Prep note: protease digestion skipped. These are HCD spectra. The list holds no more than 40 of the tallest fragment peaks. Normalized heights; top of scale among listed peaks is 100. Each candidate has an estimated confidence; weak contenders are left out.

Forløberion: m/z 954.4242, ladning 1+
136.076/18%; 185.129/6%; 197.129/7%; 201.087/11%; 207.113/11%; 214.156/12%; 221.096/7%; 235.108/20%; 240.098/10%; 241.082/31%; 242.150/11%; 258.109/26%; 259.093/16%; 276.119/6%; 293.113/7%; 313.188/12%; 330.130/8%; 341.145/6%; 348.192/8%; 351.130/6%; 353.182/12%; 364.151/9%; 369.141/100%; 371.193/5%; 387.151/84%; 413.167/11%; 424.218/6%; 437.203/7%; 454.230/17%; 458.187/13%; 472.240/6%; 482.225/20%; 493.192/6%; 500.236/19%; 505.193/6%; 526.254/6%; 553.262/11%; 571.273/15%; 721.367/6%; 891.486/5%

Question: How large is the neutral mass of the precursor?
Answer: 953.417 Da, where the mass equals 1 times (m/z − 1.00728).

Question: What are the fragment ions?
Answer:
387.151 b3
482.225 b4-H2O
500.236 b4
136.076 imm Y
259.093 b2
571.273 b5
353.182 EQI-H2O internal
313.188 QIA internal
553.262 b5-H2O
348.192 IAY internal
221.096 y2
472.240 a4
371.193 EQI internal

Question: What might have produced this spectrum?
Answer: EEQIAYAM
Confidence: confident, 99%

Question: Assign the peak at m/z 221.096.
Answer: The peak at m/z 221.096 is y2: the last 2 residues (AM), charge 1+.